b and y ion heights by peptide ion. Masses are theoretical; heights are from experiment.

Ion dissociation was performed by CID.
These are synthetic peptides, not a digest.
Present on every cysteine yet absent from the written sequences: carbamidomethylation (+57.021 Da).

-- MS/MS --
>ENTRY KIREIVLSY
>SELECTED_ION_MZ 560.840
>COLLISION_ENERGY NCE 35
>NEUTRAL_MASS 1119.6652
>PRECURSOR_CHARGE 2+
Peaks
mz:182.081 int:16 <y1>
mz:242.186 int:1 <b2>
mz:264.169 int:1 <b4^2>
mz:269.113 int:43 <y2>
mz:320.711 int:1 <b5^2>
mz:370.245 int:4 <b6^2>
mz:382.197 int:10 <y3>
mz:398.287 int:4 <b3>
mz:426.787 int:66 <b7^2>
mz:470.303 int:100 <b8^2>
mz:481.266 int:4 <y4>
mz:496.792 int:1 <y8^2>
mz:527.330 int:3 <b4>
mz:594.350 int:1 <y5>
mz:640.414 int:14 <b5>
mz:723.392 int:2 <y6>
mz:739.482 int:48 <b6>
mz:852.567 int:66 <b7>
mz:879.493 int:4 <y7>
mz:939.599 int:15 <b8>
mz:992.578 int:8 <y8>

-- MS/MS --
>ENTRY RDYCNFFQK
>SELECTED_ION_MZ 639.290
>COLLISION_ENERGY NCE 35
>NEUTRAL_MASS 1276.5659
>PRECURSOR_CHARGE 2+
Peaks
mz:272.135 int:11 <b2>
mz:275.171 int:10 <y2>
mz:298.118 int:2 <b4^2>
mz:342.179 int:1 <y5^2>
mz:355.140 int:2 <b5^2>
mz:422.195 int:20 <y6^2>
mz:422.240 int:20 <y3>
mz:428.674 int:19 <b6^2>
mz:435.199 int:5 <b3>
mz:502.208 int:4 <b7^2>
mz:561.240 int:1 <y8^2>
mz:566.237 int:3 <b8^2>
mz:569.308 int:8 <y4>
mz:595.229 int:13 <b4>
mz:683.351 int:4 <y5>
mz:709.272 int:41 <b5>
mz:843.382 int:4 <y6>
mz:856.341 int:91 <b6>
mz:1003.409 int:100 <b7>
mz:1006.445 int:16 <y7>
mz:1121.472 int:4 <y8>
mz:1131.468 int:74 <b8>

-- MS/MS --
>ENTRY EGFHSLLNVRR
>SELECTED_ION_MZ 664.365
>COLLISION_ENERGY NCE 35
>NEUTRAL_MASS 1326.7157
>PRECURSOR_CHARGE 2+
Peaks
mz:187.071 int:1 <b2>
mz:331.220 int:1 <y2>
mz:334.140 int:1 <b3>
mz:336.161 int:1 <b6^2>
mz:429.269 int:4 <y7^2>
mz:430.288 int:1 <y3>
mz:449.725 int:3 <b8^2>
mz:471.199 int:4 <b4>
mz:497.799 int:8 <y8^2>
mz:499.259 int:3 <b9^2>
mz:544.331 int:3 <y4>
mz:558.231 int:4 <b5>
mz:571.333 int:7 <y9^2>
mz:577.309 int:8 <b10^2>
mz:599.844 int:100 <y10^2>
mz:657.415 int:3 <y5>
mz:671.315 int:1 <b6>
mz:770.500 int:3 <y6>
mz:784.399 int:3 <b7>
mz:857.532 int:10 <y7>
mz:898.442 int:4 <b8>
mz:994.590 int:1 <y8>
mz:997.510 int:2 <b9>
mz:1153.611 int:35 <b10>
mz:1198.680 int:1 <y10>

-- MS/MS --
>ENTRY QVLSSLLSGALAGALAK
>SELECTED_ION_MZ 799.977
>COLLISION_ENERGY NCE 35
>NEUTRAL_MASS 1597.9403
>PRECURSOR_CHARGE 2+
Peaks
mz:228.134 int:1 <b2>
mz:331.234 int:6 <y3>
mz:341.218 int:7 <b3>
mz:386.240 int:1 <y9^2>
mz:402.271 int:10 <y4>
mz:428.250 int:4 <b4>
mz:459.293 int:40 <y5>
mz:486.298 int:1 <y11^2>
mz:515.282 int:3 <b5>
mz:530.330 int:39 <y6>
mz:542.840 int:1 <y12^2>
mz:586.356 int:1 <y13^2>
mz:628.366 int:18 <b6>
mz:643.414 int:23 <y7>
mz:686.414 int:6 <y15^2>
mz:714.451 int:20 <y8>
mz:741.451 int:22 <b7>
mz:771.472 int:79 <y9>
mz:828.483 int:14 <b8>
mz:858.504 int:100 <y10>
mz:885.504 int:4 <b9>
mz:956.541 int:10 <b10>
mz:971.588 int:72 <y11>
mz:1069.625 int:12 <b11>
mz:1084.672 int:18 <y12>
mz:1140.662 int:21 <b12>
mz:1171.704 int:16 <y13>
mz:1197.684 int:8 <b13>
mz:1258.737 int:21 <y14>
mz:1268.721 int:8 <b14>
mz:1371.821 int:19 <y15>
mz:1381.805 int:9 <b15>
mz:1452.842 int:6 <b16>

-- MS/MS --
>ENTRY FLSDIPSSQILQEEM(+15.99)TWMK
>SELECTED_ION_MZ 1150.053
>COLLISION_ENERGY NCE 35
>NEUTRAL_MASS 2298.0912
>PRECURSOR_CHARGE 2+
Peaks
mz:348.192 int:1 <b3>
mz:463.219 int:8 <b4>
mz:464.233 int:4 <y3>
mz:565.280 int:3 <y4>
mz:576.303 int:13 <b5>
mz:606.275 int:1 <y9^2>
mz:673.356 int:1 <b6>
mz:712.316 int:5 <y5>
mz:726.847 int:1 <y11^2>
mz:760.388 int:2 <b7>
mz:770.363 int:1 <y12^2>
mz:813.879 int:1 <y13^2>
mz:841.358 int:11 <y6>
mz:847.420 int:3 <b8>
mz:862.405 int:48 <y14^2>
mz:918.947 int:8 <y15^2>
mz:970.401 int:19 <y7>
mz:975.478 int:6 <b9>
mz:976.461 int:4 <y16^2>
mz:1019.977 int:5 <y17^2>
mz:1076.519 int:2 <y18^2>
mz:1088.562 int:13 <b10>
mz:1098.459 int:23 <y8>
mz:1201.646 int:7 <b11>
mz:1211.543 int:26 <y9>
mz:1324.628 int:12 <y10>
mz:1329.705 int:7 <b12>
mz:1452.686 int:7 <y11>
mz:1458.747 int:8 <b13>
mz:1539.718 int:6 <y12>
mz:1587.790 int:4 <b14>
mz:1626.750 int:5 <y13>
mz:1723.803 int:100 <y14>
mz:1734.825 int:2 <b15>
mz:1835.873 int:1 <b16>
mz:1836.887 int:2 <y15>
mz:1951.914 int:1 <y16>

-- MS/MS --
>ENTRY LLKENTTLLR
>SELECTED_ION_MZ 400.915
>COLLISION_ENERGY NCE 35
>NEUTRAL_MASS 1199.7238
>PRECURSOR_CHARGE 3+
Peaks
mz:144.605 int:1 <y2^2>
mz:175.119 int:15 <y1>
mz:201.147 int:2 <y3^2>
mz:227.175 int:20 <b2>
mz:251.671 int:6 <y4^2>
mz:288.203 int:22 <y2>
mz:299.682 int:1 <b5^2>
mz:302.195 int:3 <y5^2>
mz:350.205 int:16 <b6^2>
mz:355.270 int:2 <b3>
mz:359.216 int:1 <y6^2>
mz:400.729 int:1 <b7^2>
mz:401.287 int:4 <y3>
mz:457.271 int:4 <b8^2>
mz:484.313 int:1 <b4>
mz:487.785 int:100 <y8^2>
mz:502.335 int:26 <y4>
mz:513.813 int:1 <b9^2>
mz:544.327 int:57 <y9^2>
mz:598.356 int:4 <b5>
mz:603.382 int:1 <y5>
mz:699.404 int:5 <b6>
mz:717.425 int:1 <y6>
mz:800.451 int:2 <b7>
mz:846.468 int:1 <y7>
mz:913.535 int:1 <b8>

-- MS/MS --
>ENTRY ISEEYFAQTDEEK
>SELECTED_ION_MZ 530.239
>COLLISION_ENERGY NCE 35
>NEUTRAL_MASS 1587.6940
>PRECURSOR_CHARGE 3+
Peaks
mz:147.113 int:1 <y1>
mz:201.123 int:45 <b2>
mz:203.103 int:4 <y3^2>
mz:276.155 int:18 <y2>
mz:311.140 int:12 <y5^2>
mz:330.166 int:7 <b3>
mz:375.169 int:11 <y6^2>
mz:405.198 int:6 <y3>
mz:410.688 int:28 <y7^2>
mz:459.209 int:33 <b4>
mz:484.222 int:37 <y8^2>
mz:520.225 int:29 <y4>
mz:565.754 int:5 <y9^2>
mz:621.273 int:74 <y5>
mz:622.272 int:100 <b5>
mz:630.275 int:14 <y10^2>
mz:694.796 int:54 <y11^2>
mz:738.312 int:16 <y12^2>
mz:749.331 int:27 <y6>
mz:769.340 int:83 <b6>
mz:820.368 int:9 <y7>
mz:840.377 int:23 <b7>
mz:968.436 int:5 <b8>
mz:1069.484 int:1 <b9>
mz:1130.500 int:1 <y9>
mz:1184.511 int:1 <b10>
mz:1259.543 int:1 <y10>
mz:1313.553 int:1 <b11>

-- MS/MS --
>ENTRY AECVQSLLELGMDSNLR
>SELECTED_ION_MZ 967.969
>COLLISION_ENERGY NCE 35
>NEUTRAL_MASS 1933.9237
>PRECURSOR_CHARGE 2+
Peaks
mz:288.203 int:1 <y2>
mz:361.118 int:4 <b3>
mz:402.246 int:3 <y3>
mz:453.229 int:1 <y8^2>
mz:460.186 int:3 <b4>
mz:489.278 int:12 <y4>
mz:574.292 int:1 <y10^2>
mz:588.245 int:6 <b5>
mz:604.305 int:18 <y5>
mz:674.350 int:1 <y12^2>
mz:675.277 int:3 <b6>
mz:735.345 int:28 <y6>
mz:738.380 int:2 <y13^2>
mz:787.914 int:1 <y14^2>
mz:788.361 int:12 <b7>
mz:792.367 int:100 <y7>
mz:867.929 int:5 <y15^2>
mz:901.445 int:19 <b8>
mz:905.451 int:53 <y8>
mz:932.451 int:2 <y16^2>
mz:1030.487 int:27 <b9>
mz:1034.494 int:54 <y9>
mz:1143.571 int:43 <b10>
mz:1147.578 int:40 <y10>
mz:1200.593 int:15 <b11>
mz:1260.662 int:10 <y11>
mz:1331.633 int:8 <b12>
mz:1347.694 int:20 <y12>
mz:1446.660 int:6 <b13>
mz:1475.752 int:8 <y13>
mz:1533.692 int:3 <b14>
mz:1574.821 int:3 <y14>
mz:1647.735 int:2 <b15>
mz:1734.851 int:1 <y15>
mz:1760.819 int:3 <b16>

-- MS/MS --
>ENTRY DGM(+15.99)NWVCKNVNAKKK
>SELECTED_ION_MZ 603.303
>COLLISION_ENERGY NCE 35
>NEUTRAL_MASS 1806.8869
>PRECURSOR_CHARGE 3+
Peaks
mz:173.056 int:1 <b2>
mz:202.155 int:1 <y3^2>
mz:275.208 int:6 <y2>
mz:294.695 int:2 <y5^2>
mz:320.091 int:7 <b3>
mz:344.229 int:3 <y6^2>
mz:401.251 int:4 <y7^2>
mz:403.303 int:7 <y3>
mz:434.134 int:6 <b4>
mz:465.298 int:13 <y8^2>
mz:474.340 int:16 <y4>
mz:504.207 int:4 <b8^2>
mz:545.313 int:61 <y9^2>
mz:561.229 int:29 <b9^2>
mz:588.383 int:72 <y5>
mz:594.848 int:67 <y10^2>
mz:610.763 int:7 <b10^2>
mz:620.213 int:12 <b5>
mz:667.784 int:4 <b11^2>
mz:687.451 int:33 <y6>
mz:687.887 int:33 <y11^2>
mz:703.303 int:13 <b12^2>
mz:719.282 int:10 <b6>
mz:744.909 int:70 <y12^2>
mz:767.350 int:8 <b13^2>
mz:801.494 int:12 <y7>
mz:818.427 int:60 <y13^2>
mz:831.398 int:100 <b14^2>
mz:879.312 int:4 <b7>
mz:929.589 int:2 <y8>
mz:1007.407 int:2 <b8>
mz:1089.620 int:1 <y9>
mz:1121.450 int:4 <b9>
mz:1188.688 int:1 <y10>
mz:1220.519 int:2 <b10>
mz:1334.562 int:1 <b11>
mz:1405.599 int:1 <b12>
mz:1533.694 int:1 <b13>